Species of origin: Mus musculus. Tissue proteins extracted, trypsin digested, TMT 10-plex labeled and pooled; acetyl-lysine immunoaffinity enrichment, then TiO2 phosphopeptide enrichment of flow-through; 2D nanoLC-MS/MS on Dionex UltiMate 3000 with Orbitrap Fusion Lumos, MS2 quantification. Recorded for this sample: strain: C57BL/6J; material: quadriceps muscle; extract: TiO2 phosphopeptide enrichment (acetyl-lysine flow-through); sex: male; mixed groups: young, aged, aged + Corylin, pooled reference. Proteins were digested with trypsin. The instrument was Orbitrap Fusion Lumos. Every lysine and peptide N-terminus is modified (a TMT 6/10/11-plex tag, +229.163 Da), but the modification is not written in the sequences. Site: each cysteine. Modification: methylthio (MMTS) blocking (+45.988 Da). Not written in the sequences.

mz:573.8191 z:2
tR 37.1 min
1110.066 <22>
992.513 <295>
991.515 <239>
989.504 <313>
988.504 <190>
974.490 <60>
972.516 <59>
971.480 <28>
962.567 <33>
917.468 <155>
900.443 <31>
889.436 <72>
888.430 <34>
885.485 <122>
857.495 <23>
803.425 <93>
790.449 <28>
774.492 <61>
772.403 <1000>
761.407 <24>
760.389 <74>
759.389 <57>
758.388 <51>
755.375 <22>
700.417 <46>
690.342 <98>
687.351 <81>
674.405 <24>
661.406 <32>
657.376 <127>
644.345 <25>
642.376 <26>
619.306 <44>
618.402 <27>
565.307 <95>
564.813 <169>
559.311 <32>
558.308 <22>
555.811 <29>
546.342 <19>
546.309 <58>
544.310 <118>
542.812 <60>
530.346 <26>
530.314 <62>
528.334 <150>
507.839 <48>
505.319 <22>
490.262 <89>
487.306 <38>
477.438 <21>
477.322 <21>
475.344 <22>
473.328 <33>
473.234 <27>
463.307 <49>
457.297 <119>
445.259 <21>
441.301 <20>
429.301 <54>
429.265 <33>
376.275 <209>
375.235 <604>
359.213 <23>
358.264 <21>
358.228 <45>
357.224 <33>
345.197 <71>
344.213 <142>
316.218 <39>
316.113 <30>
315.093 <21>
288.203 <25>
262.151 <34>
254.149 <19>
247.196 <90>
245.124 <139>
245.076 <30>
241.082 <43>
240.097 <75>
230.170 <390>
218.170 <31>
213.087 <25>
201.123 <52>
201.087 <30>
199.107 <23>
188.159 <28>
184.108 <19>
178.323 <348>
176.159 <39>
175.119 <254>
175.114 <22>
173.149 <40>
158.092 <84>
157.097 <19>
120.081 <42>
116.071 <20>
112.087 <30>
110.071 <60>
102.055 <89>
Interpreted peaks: {"175.12": "y1", "262.15": "y2", "375.24": "y3", "490.26": "y4", "619.31": "y5", "690.34": "y6", "803.43": "y7", "344.21": "b1", "457.30": "b2", "528.33": "b3", "657.38": "b4", "772.40": "b5", "885.49": "b6", "972.52": "b7", "158.09": "y1-NH3", "245.12": "y2-NH3", "357.22": "y3-H2O", "473.23": "y4-NH3", "755.38": "b5-NH3", "316.22": "a1", "429.30": "a2", "857.50": "a6", "564.81": "prec-H2O 2+", "565.31": "prec-NH3 2+", "201.09": "AE internal", "201.12": "IS internal", "245.08": "EN(+0.98) internal", "316.11": "AEN(+0.98) internal", "102.06": "immonium E", "112.09": "immonium R-NH3", "230.17": "whole tag"}
Plausible peptides:
* NLAEN(+0.98)ISR (confident, 99%)
PTMs: deamidation on N5 | Chemical formula: C45[13C]4H84N13[15N]O17 | Theoretical neutral mass: 1145.6243 Da | Error: -0.6 ppm | Intensity explained: 51% | Backbone bonds with an ion: 7 of 7 | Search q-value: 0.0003 | Order not shown by the fragments: none